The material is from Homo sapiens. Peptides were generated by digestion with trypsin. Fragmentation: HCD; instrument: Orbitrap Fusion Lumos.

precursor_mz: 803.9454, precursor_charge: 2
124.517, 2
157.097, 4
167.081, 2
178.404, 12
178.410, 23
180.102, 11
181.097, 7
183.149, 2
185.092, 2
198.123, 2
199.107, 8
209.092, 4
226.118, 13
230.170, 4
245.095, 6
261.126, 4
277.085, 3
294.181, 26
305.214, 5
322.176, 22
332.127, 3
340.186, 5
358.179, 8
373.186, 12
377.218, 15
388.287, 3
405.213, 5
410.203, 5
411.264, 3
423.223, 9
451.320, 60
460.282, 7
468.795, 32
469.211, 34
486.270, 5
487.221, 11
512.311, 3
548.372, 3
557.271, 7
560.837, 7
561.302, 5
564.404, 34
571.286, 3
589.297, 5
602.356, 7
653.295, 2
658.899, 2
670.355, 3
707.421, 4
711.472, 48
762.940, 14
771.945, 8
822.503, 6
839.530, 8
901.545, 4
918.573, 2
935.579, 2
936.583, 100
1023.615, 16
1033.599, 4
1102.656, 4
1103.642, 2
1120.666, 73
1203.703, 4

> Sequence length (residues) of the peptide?
It has 11 residues.

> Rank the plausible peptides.
EPLM(ox)PSPQFIK(tmtpro) (prob. 0.99)

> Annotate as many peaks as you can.
936.583,y5+
1120.666,y7+
451.320,y1+
711.472,y3+
469.211,b4-H2O+
564.404,y2+
468.795,y5++
322.176,b3-H2O+
1023.615,y6+
226.118,internal-PQ
373.186,internal-PQF
487.221,b4+
423.223,b4-CH4SO+
771.945,p-CH4SO++
358.179,internal-PLM(ox)
839.530,y4+
199.107,a2+
560.837,y7++
557.271,internal-PSPQF
460.282,y5-NH3++
245.095,internal-M(ox)P
822.503,y4-NH3+
340.186,b3+
486.270,internal-PQFI
410.203,internal-PSPQ
305.214,cleaved tag
157.097,internal-PS-CO
261.126,internal-LM(ox)
1102.656,y7-H2O+
1203.703,y8-CH4SO+
209.092,b2-H2O+
332.127,internal-M(ox)PS
670.355,internal-PSPQFI
512.311,y6++
653.295,b6-H2O+
1103.642,y7-NH3+
167.081,internal-PS-H2O
198.123,internal-PQ-CO
185.092,internal-PS

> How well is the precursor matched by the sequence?
The error is +0.1 ppm relative to the theoretical m/z of 803.9453.